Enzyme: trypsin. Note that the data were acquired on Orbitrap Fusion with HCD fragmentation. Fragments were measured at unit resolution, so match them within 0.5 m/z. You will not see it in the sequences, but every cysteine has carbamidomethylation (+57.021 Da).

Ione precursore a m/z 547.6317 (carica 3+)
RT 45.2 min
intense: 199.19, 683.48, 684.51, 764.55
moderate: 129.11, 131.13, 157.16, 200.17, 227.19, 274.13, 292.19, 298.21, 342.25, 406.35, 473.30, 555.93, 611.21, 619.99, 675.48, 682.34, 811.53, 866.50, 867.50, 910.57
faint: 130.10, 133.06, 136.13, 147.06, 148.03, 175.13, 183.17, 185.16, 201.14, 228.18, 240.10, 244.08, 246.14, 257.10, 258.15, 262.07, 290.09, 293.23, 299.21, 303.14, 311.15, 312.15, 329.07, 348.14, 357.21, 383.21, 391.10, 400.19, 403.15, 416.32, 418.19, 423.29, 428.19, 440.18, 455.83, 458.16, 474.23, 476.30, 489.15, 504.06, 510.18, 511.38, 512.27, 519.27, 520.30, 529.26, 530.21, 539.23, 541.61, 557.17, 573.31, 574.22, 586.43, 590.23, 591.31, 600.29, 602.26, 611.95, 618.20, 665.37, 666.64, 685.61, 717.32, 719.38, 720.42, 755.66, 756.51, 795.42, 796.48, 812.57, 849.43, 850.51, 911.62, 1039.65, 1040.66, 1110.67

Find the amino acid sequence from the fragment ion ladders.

Converting the precursor at m/z 547.6317 (3+) to neutral mass gives 1639.873 Da.

y-ion series, C-terminus onward, starting at 19.018 (water plus a proton):
y1 175.13: +156.11 = R
y2 246.14: +71.01 = A
y3 303.14: +57.00 = G
y4 416.32: +113.18 = L/I
y5 473.30: +56.98 = G
y6 586.43: +113.13 = L/I
y7 683.48: +97.05 = P
y8 811.53: +128.05 = K/Q
y9 910.57: +99.04 = V
y10 1039.65: +129.08 = E
y11 1110.67: +71.02 = A
Delta mass, final y ion to intact peptide (MH+): 530.21 = an unassigned stretch

Beginning at a proton (1.007), read the b ions from the N-terminus:
b2 274.13: +273.12 = a gap (could be C(+57.02) + L/I, or S + W, in either order)
b3 403.15: +129.02 = E
b5 602.26: +199.11 = a gap (could be A + K/Q, in either order)

The complement of y 1110.67 lies 128.07 from b 403.15: K/Q

Together the steps give [273.12 Da]E(K/Q)AEV(K/Q)PLGLGAR, with each open stretch written as its mass. Read L as L or I.

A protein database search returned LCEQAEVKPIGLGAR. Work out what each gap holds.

273.12 = LC[+57.0215] (calculated 273.115)
Calculated mass 1639.872 Da; observed 1639.873 Da.

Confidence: 99%
Peak labels:
y1-H2O	157.16
y1	175.13
y2	246.14
b2	274.13
y3	303.14
y7++	342.25
b3	403.15
y8++	406.35
y4	416.32
y9++	455.83
y5	473.30
y5 isotope	474.23
b9-H2O++	519.27
y10++	520.30
y11++	555.93
y6	586.43
b5	602.26
y12++	619.99
y13-H2O++	675.48
y7	683.48
y14++	764.55
y8	811.53
y8 isotope	812.57
y9	910.57
y9 isotope	911.62
y10	1039.65
y10 isotope	1040.66
y11	1110.67